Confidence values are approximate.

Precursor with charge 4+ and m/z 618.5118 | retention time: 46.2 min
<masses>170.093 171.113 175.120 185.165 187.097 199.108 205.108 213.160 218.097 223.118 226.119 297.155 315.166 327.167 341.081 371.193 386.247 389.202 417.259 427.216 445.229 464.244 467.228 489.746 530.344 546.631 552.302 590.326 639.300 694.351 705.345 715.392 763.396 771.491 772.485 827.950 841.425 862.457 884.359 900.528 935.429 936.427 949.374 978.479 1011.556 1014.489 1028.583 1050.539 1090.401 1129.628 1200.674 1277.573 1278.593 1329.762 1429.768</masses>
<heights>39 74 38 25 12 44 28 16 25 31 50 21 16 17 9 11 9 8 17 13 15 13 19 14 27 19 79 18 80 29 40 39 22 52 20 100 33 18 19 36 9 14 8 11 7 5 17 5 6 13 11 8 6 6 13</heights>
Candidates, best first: {"NMESNKMDEDPSDHFNIYER": "fairly high, 90%"}
Modifications: none | Calculated mass: 2470.0165 Da | Cleavages seen: 7 of 19 | Protein: DnaJ protein, putative (PF3D7_0629200, C6KTC7) | Taxon: Plasmodium falciparum | Neutral mass: 2470.018 Da | Order not fixed by the main ion series: N1-K6, M7-D10, P11-D13, N16-I17, Y18-E19
Peak assignments: 175.120 y1, 218.097 a2, 467.228 y3, 489.746 y7²⁺, 639.300 y10²⁺, 694.351 y5, 841.425 y6, 884.359 y14²⁺, 978.479 y7, 1277.573 y10

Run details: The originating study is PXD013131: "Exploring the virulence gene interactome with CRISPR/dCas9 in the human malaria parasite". Organism(s): Plasmodium falciparum 3D7. The proteins underwent trypsin digestion. Spectra from Q Exactive HF-X, fragmentation method HCD.